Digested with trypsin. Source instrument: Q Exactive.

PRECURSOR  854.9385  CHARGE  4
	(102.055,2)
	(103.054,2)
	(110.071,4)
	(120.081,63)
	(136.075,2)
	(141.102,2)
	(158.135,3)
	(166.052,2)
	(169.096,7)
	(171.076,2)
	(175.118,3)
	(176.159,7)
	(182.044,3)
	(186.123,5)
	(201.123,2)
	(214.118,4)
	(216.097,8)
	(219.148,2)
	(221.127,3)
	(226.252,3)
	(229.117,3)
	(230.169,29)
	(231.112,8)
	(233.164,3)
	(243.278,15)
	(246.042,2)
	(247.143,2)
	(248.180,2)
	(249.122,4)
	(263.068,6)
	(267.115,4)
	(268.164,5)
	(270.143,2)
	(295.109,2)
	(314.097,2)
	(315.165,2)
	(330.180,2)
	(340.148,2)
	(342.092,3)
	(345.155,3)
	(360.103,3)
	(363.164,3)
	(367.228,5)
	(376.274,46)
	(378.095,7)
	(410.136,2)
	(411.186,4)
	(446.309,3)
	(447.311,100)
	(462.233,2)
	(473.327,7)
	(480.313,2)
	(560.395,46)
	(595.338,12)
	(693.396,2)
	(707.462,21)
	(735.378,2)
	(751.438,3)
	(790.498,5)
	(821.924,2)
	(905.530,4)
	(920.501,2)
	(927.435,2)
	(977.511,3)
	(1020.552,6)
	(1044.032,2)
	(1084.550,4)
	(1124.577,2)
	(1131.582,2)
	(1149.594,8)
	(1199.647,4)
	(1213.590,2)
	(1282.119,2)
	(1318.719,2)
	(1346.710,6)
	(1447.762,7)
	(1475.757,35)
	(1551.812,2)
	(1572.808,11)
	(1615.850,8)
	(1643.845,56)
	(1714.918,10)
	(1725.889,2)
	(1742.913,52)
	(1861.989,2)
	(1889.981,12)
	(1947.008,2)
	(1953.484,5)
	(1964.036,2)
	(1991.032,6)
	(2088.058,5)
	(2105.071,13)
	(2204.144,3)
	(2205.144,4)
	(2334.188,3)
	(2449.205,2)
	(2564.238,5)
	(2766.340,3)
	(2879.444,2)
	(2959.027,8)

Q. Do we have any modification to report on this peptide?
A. Yes, it has a TMT 6/10/11-plex tag on the N-terminus, oxidation on M21 and a TMT 6/10/11-plex tag on K25.

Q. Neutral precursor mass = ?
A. The value is 3415.725 Da, the product of (m/z − 1.00728) and 4.

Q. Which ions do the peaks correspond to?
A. 102.055 [immonium E] | 110.071 [immonium H] | 120.081 [immonium F] | 141.102 [int(PA-28)] | 169.096 [int(PA)] | 186.123 [int(NV-28)] | 201.123 [int(LD-28)] | 214.118 [int(NV)] | 216.097 [int(TN)] | 219.148 [int(VF-28)] | 221.127 [int(FT-28)] | 229.117 [int(LD)] | 230.169 [cleaved tag] | 231.112 [int(FT-18)] | 247.143 [int(VF)] | 249.122 [int(FT)] | 263.068 [int(DM[+15.9949])] | 267.115 [int(M[+15.9949]F-28)] | 268.164 [int(PAV)] | 295.109 [int(M[+15.9949]F)] | 315.165 [int(TNV)] | 342.092 [int(EDD-18)] | 345.155 [int(FTN-18)] | 360.103 [int(EDD)] | 363.164 [int(FTN)] | 367.228 [b1] | 376.274 [y1] | 378.095 [int(DDM[+15.9949])] | 410.136 [int(DM[+15.9949]F)] | 447.311 [y2] | 462.233 [int(VFTN)] | 480.313 [b2] | 560.395 [y3] | 595.338 [b3] | 707.462 [y4] | 735.378 [b17(3+)] | 751.438 [b4] | 790.498 [y5-64] | 905.530 [y6-64] | 1020.552 [y7-64] | 1044.032 [b16-18(2+)] | 1084.550 [y7] | 1149.594 [y8-64] | 1199.647 [b8] | 1213.590 [y8] | 1282.119 [b20(2+)] | 1318.719 [a9] | 1346.710 [b9] | 1447.762 [a10] | 1475.757 [b10] | 1572.808 [b11] | 1615.850 [a12] | 1643.845 [b12] | 1714.918 [a13] | 1725.889 [b13-17] | 1742.913 [b13] | 1861.989 [a14] | 1889.981 [b14] | 1991.032 [b15] | 2088.058 [b16-17] | 2105.071 [b16] | 2204.144 [b17] | 2205.144 [b17 isotope]

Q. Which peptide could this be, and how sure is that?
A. [+229.1629]-HLDRPGFFFEPAVFTNVEDDM[+15.9949]FIAK[+229.1629] 0.99

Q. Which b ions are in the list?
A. b1, b2, b3, b4, b8, b9, b10, b11, b12, b13, b14, b15, b16, b17 and b20.

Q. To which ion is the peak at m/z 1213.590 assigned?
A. What appears at m/z 1213.590 is y8, namely the last 8 residues (EDDMFIAK), charge 1+.